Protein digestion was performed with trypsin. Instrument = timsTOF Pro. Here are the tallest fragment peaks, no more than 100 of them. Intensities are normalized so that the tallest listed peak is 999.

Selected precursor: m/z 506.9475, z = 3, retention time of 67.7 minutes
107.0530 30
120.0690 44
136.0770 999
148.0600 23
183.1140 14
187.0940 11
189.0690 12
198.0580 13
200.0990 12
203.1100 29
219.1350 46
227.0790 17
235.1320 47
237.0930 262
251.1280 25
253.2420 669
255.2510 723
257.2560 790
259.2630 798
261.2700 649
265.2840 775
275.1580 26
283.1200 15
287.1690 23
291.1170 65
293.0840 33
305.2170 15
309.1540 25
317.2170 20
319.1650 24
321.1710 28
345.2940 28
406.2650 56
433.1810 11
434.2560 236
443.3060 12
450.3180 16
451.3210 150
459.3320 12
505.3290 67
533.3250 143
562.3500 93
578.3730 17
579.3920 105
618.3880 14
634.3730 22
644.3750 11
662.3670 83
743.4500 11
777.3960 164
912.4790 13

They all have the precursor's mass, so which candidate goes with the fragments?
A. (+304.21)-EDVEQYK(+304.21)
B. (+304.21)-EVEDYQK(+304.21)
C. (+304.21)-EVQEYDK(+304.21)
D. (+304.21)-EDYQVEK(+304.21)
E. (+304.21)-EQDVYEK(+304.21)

The peptide is (+304.21)-EVEDYQK(+304.21) (B). Compare the matched b and y ions: 3 for A, 5 for B, 3 for C, 2 for D and 2 for E.

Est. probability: 95%
Ion assignments: y1 = 451.3210, b1 = 434.2560, b2 = 533.3250, b3 = 662.3670, b4 = 777.3960, y2-NH3 = 562.3500, a1 = 406.2650, a2 = 505.3290, a3 = 634.3730, imm(Y) = 136.0770, intact tag = 305.2170